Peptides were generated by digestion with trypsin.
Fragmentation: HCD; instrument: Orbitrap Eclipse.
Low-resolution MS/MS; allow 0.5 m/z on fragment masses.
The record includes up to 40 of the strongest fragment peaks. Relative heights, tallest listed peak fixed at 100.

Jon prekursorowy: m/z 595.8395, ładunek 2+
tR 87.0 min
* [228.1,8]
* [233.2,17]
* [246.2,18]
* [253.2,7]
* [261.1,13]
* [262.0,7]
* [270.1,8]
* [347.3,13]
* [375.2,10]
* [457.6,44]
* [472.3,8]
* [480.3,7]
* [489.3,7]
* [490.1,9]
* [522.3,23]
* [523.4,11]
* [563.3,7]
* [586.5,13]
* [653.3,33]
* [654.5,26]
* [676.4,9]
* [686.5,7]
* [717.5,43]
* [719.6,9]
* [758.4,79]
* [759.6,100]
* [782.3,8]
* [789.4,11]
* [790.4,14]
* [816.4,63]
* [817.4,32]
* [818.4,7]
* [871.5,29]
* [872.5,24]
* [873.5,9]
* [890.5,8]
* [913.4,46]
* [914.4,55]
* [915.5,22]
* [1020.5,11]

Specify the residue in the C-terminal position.
R (arginine).

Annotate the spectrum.
246.2	y(2)
472.3	y(4)
586.5	y(5)
717.5	y(6)
816.4	y(7)
1020.5	y(9)
228.1	b(3)
375.2	b(4)
347.3	a(4)
817.4	y(7) isotope

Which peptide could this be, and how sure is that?
LGGFVMNILAR (firm)

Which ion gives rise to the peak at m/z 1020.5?
The signal at m/z 1020.5 corresponds to y(9), namely the last 9 residues (GFVMNILAR), charge 1+.

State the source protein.
Symplekin (Sympk, Q80X82), residues 1012 to 1022.